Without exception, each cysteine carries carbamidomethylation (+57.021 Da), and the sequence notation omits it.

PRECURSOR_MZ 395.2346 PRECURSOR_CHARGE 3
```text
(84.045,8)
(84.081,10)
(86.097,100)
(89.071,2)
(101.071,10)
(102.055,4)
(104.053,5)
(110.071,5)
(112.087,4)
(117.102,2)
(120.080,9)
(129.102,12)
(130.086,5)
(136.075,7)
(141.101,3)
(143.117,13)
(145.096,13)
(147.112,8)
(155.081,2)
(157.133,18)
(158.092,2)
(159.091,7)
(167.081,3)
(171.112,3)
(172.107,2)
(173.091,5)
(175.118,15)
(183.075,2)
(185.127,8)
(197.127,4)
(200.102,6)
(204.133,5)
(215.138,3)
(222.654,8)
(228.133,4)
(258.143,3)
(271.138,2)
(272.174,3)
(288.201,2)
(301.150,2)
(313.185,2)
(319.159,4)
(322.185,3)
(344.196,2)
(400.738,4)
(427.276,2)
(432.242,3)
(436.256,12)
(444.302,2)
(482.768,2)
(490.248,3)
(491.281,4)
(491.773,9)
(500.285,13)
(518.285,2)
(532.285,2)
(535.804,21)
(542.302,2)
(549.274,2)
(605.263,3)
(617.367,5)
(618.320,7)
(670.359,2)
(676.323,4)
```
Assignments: 175.118 -> y1; 444.302 -> y3; 222.654 -> y3++; 344.196 -> y5++; 400.738 -> y6++; 436.256 -> y7++; 500.285 -> y8++; 535.804 -> y9++; 185.127 -> b2; 313.185 -> b3; 158.092 -> y1-NH3; 427.276 -> y3-NH3; 542.302 -> y4-NH3; 670.359 -> y5-NH3; 491.281 -> y8-H2O++; 491.773 -> y8-NH3++; 157.133 -> a2; 172.107 -> internal AQ-CO; 200.102 -> internal AQ; 271.138 -> internal AQA; 84.045 -> Imm-Q-NH3; 86.097 -> Imm-L/I; 101.071 -> Imm-Q; 112.087 -> Imm-R-NH3
Assignment: LAQALQDLRR 99%
Modified residues: none | Formula: C50H90N18O15 | Calculated monoisotopic mass: 1182.6833 Da | Explained intensity: 58% | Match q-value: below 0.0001 | Measured neutral mass: 1182.682 Da

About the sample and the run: Source organism: Sparus aurata. Experimental condition: material: skin mucus; treatment: hypoxia. Enzyme: trypsin. Instrument | Q Exactive.